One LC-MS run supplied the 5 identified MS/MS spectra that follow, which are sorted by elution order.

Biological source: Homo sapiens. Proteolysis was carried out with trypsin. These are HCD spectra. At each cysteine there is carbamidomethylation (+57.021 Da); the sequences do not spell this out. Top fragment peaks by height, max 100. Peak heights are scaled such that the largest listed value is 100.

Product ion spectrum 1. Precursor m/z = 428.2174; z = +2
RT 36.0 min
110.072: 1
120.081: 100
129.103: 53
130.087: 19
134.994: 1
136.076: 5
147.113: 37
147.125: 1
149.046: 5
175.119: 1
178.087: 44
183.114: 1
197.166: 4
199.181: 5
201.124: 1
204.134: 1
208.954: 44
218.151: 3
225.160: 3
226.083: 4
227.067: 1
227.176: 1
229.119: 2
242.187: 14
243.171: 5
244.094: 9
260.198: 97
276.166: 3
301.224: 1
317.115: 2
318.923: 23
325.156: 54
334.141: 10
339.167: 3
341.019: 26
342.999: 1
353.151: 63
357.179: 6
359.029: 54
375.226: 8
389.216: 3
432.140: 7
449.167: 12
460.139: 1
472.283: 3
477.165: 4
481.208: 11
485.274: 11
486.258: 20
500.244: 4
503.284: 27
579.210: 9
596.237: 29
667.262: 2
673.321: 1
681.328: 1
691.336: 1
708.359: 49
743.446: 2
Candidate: (ac)-FYQDLK - 95%
Residues the ladder does not order: F1-Y2
Identified fragments: F immonium (120.081); y1-H2O (129.103); y1-NH3 (130.087); Y immonium (136.076); y1 (147.113); int(DL-CO) (201.124); int(DL) (229.119); y2-H2O (242.187); y2-NH3 (243.171); int(QD) (244.094); y2 (260.198); a2 (325.156); b2 (353.151); int(QDL) (357.179); y3 (375.226); b3 (481.208); y4-H2O (485.274); y4-NH3 (486.258); y4 (503.284); b4-NH3 (579.210); b4 (596.237)

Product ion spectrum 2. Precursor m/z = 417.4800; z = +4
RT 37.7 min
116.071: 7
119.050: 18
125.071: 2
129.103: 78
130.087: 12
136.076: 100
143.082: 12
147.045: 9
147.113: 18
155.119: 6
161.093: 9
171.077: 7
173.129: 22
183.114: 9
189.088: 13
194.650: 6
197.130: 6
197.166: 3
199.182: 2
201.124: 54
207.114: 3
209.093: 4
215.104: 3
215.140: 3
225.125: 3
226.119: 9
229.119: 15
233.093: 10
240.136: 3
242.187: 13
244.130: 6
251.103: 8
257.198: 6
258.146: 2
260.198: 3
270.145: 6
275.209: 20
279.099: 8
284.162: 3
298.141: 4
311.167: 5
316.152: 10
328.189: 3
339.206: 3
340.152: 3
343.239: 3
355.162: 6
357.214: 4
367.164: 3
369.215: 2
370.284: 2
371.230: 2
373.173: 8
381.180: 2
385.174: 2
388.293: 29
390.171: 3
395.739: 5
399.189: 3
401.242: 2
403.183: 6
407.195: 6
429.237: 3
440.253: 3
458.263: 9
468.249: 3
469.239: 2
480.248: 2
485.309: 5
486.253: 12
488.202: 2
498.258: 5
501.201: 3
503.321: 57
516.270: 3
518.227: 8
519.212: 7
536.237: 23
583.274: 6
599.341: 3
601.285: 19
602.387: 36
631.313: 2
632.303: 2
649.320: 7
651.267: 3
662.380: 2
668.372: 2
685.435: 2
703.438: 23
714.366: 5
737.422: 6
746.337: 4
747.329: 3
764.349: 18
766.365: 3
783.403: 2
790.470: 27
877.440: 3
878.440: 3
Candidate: YDKQ(deam)IDLSTVDLKK - 99%
From protein: Mesencephalic astrocyte-derived neurotrophic factor (MANF, P55145); Position in protein: 121-134; Residues the ladder does not order: Y1-D2
Identified fragments: y1-H2O (129.103); y1-NH3 (130.087); Y immonium (136.076); y1 (147.113); int(ST-CO) (161.093); int(ST-H2O) (171.077); int(LS-CO) (173.129); int(LS-H2O) (183.114); int(ST) (189.088); y3^2+ (194.650); int(LS) (201.124); int(VD) (215.104); int(ID) (229.119); int(LK) (242.187); int(DK) (244.130); a2 (251.103); y2-H2O (257.198); int(KQ(deam)) (258.146); y2 (275.209); b2 (279.099); int(DLS-H2O) (298.141); int(DLS) (316.152); int(VDL) (328.189); int(DLK) (357.214); y3-H2O (370.284); int(KQ(deam)I) (371.230); int(DKQ(deam)) (373.173); y3 (388.293); b3-NH3 (390.171); y7^2+ (395.739); int(LSTV) (401.242); int(STVD) (403.183); b3 (407.195); int(IDLS) (429.237); y4-H2O (485.309); y4 (503.321); b4-H2O (518.227); b4-NH3 (519.212); b4 (536.237); y5 (602.387); b5-H2O (631.313); b5 (649.320); y6 (703.438); b6-H2O (746.337); b6-NH3 (747.329); b6 (764.349); y7 (790.470); b7 (877.440); b7 13C (878.440)

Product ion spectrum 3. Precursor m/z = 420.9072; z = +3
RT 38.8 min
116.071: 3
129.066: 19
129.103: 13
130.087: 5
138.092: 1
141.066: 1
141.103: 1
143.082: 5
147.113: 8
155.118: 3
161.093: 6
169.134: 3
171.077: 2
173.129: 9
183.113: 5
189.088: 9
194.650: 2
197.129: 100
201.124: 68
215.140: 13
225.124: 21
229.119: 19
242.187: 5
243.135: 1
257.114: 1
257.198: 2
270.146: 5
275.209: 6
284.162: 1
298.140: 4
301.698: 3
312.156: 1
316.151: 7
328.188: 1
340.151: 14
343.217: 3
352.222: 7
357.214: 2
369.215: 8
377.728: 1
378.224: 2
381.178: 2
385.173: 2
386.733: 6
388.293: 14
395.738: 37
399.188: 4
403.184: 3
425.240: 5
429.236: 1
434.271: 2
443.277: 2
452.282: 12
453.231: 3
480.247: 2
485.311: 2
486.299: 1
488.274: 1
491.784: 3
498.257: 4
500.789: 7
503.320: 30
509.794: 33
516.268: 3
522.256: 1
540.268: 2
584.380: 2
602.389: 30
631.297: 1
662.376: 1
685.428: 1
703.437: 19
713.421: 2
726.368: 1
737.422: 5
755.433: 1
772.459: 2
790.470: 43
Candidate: Q(deam)IDLSTVDLKK - 99%
From protein: Mesencephalic astrocyte-derived neurotrophic factor (MANF, P55145); Position in protein: 124-134; Residues the ladder does not order: Q1-I2
Identified fragments: y1-H2O (129.103); y1-NH3 (130.087); y1 (147.113); int(ST-CO) (161.093); int(ST-H2O) (171.077); int(LS-CO) (173.129); int(LS-H2O) (183.113); int(ST) (189.088); y3^2+ (194.650); int(LS) (201.124); a2 (215.140); b2-H2O (225.124); int(ID) (229.119); int(LK) (242.187); b2 (243.135); y2-H2O (257.198); y2 (275.209); int(DLS-H2O) (298.140); y5^2+ (301.698); int(DLS) (316.151); int(VDL) (328.188); b3-H2O (340.151); y6-H2O^2+ (343.217); y6^2+ (352.222); int(DLK) (357.214); y7-H2O^2+ (386.733); y3 (388.293); y7^2+ (395.738); int(STVD) (403.184); int(IDLS) (429.236); y8-H2O^2+ (443.277); y8^2+ (452.282); b4-H2O (453.231); y4-H2O (485.311); y4-NH3 (486.299); y9-H2O^2+ (500.789); y4 (503.320); y9^2+ (509.794); b5-H2O (540.268); y5-H2O (584.380); y5 (602.389); y6-H2O (685.428); y6 (703.437); y7-H2O (772.459); y7 (790.470)

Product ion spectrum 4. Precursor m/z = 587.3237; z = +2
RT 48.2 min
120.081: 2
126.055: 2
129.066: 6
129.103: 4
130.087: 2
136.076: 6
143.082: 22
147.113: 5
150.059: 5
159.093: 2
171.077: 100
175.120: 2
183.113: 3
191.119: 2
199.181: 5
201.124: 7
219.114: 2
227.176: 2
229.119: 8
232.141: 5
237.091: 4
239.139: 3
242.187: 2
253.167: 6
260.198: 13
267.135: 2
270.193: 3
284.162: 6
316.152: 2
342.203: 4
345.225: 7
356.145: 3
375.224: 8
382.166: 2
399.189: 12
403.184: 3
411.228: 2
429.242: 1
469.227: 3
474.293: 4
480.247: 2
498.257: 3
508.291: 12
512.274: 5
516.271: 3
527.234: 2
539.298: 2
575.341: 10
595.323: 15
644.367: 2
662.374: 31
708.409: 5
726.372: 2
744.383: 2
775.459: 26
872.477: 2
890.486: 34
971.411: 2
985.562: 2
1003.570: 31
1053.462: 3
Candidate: (ac)-QIDLSTVDLK - 99%
From protein: Mesencephalic astrocyte-derived neurotrophic factor (MANF, P55145); Position in protein: 124-133; Residues the ladder does not order: none
Identified fragments: y1-H2O (129.103); y1-NH3 (130.087); a1 (143.082); y1 (147.113); b1 (171.077); int(LS-H2O) (183.113); int(LS) (201.124); int(ID) (229.119); y2-H2O (242.187); y2 (260.198); b2-NH3 (267.135); b2 (284.162); int(DLS) (316.152); int(IDL) (342.203); y3 (375.224); b3-NH3 (382.166); b3 (399.189); int(STVD) (403.184); y4 (474.293); b4 (512.274); y5 (575.341); y6-H2O (644.367); y6 (662.374); y7 (775.459); y8-H2O (872.477); y8 (890.486); y9-H2O (985.562); y9 (1003.570)

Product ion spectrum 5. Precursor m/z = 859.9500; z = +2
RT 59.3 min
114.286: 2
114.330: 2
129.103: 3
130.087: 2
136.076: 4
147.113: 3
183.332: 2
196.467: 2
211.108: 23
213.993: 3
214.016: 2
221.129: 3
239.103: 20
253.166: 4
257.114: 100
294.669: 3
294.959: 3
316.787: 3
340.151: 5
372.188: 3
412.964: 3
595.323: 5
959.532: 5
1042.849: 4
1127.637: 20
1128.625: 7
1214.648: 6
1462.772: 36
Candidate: (ac)-DVTFSPATIENELIK - 90%
From protein: Mesencephalic astrocyte-derived neurotrophic factor (MANF, P55145); Position in protein: 48-62; Residues the ladder does not order: D1-V2, T3-F4, P6-A7, T8-I14
Identified fragments: y1-H2O (129.103); y1-NH3 (130.087); y1 (147.113); b2-H2O (239.103); b2 (257.114); b3-H2O (340.151); y8 (959.532); y10 (1127.637); y11 (1214.648); y13 (1462.772)